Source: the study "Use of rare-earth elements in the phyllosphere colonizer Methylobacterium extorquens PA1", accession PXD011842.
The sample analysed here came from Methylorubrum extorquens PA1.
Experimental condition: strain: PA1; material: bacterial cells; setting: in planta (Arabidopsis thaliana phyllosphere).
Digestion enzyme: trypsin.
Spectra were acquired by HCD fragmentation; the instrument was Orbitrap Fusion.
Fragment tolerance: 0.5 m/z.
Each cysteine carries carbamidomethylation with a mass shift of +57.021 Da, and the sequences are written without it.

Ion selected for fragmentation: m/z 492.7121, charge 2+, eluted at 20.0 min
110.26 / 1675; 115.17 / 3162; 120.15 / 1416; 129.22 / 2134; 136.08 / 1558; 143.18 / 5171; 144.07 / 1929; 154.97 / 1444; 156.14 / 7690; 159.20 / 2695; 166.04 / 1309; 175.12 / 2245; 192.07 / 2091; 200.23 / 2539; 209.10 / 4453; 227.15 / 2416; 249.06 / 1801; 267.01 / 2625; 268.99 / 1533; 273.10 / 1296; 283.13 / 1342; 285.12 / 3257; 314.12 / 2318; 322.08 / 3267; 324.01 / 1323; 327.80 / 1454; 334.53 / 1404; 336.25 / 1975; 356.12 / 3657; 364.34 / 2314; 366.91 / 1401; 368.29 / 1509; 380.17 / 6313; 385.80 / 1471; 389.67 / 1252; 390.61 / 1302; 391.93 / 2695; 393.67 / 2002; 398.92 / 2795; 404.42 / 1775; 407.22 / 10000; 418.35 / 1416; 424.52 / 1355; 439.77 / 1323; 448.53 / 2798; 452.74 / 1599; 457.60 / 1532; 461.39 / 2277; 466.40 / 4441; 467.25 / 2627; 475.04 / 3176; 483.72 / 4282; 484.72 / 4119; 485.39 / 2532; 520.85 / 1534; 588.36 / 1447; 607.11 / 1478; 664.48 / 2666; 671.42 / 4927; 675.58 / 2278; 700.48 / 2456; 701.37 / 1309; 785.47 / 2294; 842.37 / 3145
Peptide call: AAGNWEEAH (0.99)
Mods: none; Molecular formula: C42H57N13O15; Bonds covered: 7 of 8; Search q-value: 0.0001; Protein's organism: Methylorubrum extorquens; Residues whose order the peaks leave open: none
Fragment matches: immonium H 110.26 | a2 115.17 | b2 143.18 | y1 156.14 | immonium W 159.20 | b3 200.23 | y2-H2O 209.10 | y2 227.15 | b4 314.12 | y5²⁺ 336.25 | y3 356.12 | p-H2O²⁺ 483.72 | y4 485.39 | y5 671.42 | y6 785.47 | y7 842.37